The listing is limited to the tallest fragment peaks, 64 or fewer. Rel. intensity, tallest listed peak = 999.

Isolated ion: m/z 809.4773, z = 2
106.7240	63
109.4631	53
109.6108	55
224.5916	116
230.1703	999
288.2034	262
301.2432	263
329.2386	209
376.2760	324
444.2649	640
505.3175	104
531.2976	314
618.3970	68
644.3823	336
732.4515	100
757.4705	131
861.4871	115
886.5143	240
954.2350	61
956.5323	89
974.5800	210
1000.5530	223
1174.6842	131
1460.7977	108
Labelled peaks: 376.2760 = y1 +K(tmt), 505.3175 = y2 +E, 618.3970 = y3 +L, 732.4515 = y4 +N, 861.4871 = y5 +E, 974.5800 = y6 +L, 1174.6842 = y8 +SL, 329.2386 = b1 +(tmt)-V, 444.2649 = b2 +D, 531.2976 = b3 +S, 644.3823 = b4 +L, 757.4705 = b5 +L, 886.5143 = b6 +E, 1000.5530 = b7 +N, 301.2432 = a1, 230.1703 = tag ion
Leading candidate: (tmt)-VDSLLENLEK(tmt)
ID confidence: 0.99
Mods: a TMT 6/10/11-plex tag on the N-terminus and a TMT 6/10/11-plex tag on K10; Elemental formula: C66[13C]8H126N14[15N]2O23; Share of listed intensity explained: 85%; Bond coverage: 9 of 9; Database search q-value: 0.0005; Observed mass: 1616.940 Da; Order taken from the database: none

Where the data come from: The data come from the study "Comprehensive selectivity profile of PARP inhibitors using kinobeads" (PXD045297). The sample under study is from Homo sapiens. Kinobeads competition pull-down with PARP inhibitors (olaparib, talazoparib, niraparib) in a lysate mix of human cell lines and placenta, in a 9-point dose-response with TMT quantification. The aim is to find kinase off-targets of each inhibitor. Conditions of this sample: material: lysate mix of HEK293, K-562, HepG2 cells and placenta; method: kinobeads pull-down, TMT labelled. Digestion enzyme: trypsin.